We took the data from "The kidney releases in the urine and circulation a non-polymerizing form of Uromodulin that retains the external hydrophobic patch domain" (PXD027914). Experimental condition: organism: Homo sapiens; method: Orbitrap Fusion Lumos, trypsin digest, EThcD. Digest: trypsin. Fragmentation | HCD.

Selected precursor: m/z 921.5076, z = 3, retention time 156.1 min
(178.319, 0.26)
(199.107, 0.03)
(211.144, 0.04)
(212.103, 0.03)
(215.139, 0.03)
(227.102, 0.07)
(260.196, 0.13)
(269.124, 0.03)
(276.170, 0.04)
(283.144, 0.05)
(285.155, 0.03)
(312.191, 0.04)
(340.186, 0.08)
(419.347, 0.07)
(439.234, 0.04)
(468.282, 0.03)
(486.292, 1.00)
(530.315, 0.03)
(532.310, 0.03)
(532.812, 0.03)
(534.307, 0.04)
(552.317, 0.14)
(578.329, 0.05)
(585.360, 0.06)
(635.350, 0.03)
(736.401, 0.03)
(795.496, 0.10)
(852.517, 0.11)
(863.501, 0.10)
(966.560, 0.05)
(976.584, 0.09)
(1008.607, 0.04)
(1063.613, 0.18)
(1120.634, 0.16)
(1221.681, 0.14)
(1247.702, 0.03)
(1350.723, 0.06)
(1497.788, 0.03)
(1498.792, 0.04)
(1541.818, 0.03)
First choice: YFKLPTILTTSFETGPNGPLVPELK (99%)
PTMs: none; Molecular formula: C131H204N28O37; Theoretical neutral mass: 2761.4942 Da; Precursor mass error: +2.4 ppm; Intensity explained: 87%; Measured neutral mass: 2761.501 Da
Peak labels: 199.11 is internal PT; 211.14 is internal LP; 212.10 is internal PN; 215.14 is internal TI; 227.10 is internal PE; 260.20 is y2; 269.12 is internal GPN; 276.17 is internal FK; 283.14 is a2; 312.19 is internal LPT; 340.19 is internal PEL; 439.23 is b3; 468.28 is y4-H2O; 486.29 is y4; 530.32 is b9-H2O^2+; 532.31 is y10^2+; 532.81 is y10^2+ isotope; 534.31 is b4-H2O; 552.32 is b4; 578.33 is internal PNGPLV; 585.36 is y5; 795.50 is y7; 852.52 is y8; 863.50 is b7; 966.56 is y9; 976.58 is b8; 1063.61 is y10; 1120.63 is y11; 1221.68 is y12; 1247.70 is b11-H2O; 1350.72 is y13; 1497.79 is y14; 1498.79 is y14 isotope; 1541.82 is b13